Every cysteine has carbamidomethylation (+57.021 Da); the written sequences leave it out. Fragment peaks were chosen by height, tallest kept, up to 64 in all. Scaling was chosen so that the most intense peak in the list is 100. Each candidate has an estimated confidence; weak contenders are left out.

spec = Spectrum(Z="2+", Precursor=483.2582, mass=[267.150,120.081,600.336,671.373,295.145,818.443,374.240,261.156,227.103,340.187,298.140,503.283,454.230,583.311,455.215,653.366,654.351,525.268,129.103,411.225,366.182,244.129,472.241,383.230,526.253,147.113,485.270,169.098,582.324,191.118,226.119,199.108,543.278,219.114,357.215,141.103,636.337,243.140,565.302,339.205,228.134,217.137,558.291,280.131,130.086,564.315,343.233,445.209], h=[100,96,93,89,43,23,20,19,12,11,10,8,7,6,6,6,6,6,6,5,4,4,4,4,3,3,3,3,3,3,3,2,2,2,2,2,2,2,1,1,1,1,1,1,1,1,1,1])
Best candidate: FFAPELNK - 99%
Modifications: none | Precursor error: +0.0 ppm | Share of listed intensity explained: 94% | Bond coverage: 7 of 7 | From protein: Protein misato (LOC113502532, A0A7E5WIH3) | Protein positions: 456-463 | Taxon: Trichoplusia ni
Fragment annotation:
mz,ion
120.081,imm. F
129.103,y1-H2O
130.086,y1-NH3
141.103,internal AP-CO
147.113,y1
169.098,internal AP
191.118,internal FA-CO
199.108,internal PE-CO
219.114,internal FA
227.103,internal PE
228.134,internal LN
243.140,y4-H2O(2+)
244.129,y2-NH3
261.156,y2
267.150,a2
280.131,internal APE-H2O
295.145,b2
298.140,internal APE
340.187,internal PEL
357.215,y3-NH3
366.182,b3
374.240,y3
411.225,internal APEL
445.209,internal FAPE
454.230,internal PELN
485.270,y4-H2O
503.283,y4
582.324,y5-H2O
583.311,y5-NH3
600.336,y5
653.366,y6-H2O
654.351,y6-NH3
671.373,y6
818.443,y7

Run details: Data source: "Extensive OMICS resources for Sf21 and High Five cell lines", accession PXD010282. The study's record names Spodoptera frugiperda and Trichoplusia ni. Experimental condition: strain: High Five; material: cells; extract: tryptic peptides, high pH reversed-phase prefractionated; method: MaxQuant Andromeda peak list, HCD FTMS. Digestion was done with trypsin. These are deconvoluted peaks, so an ion of higher charge, the precursor included, can appear at its 1+ m/z.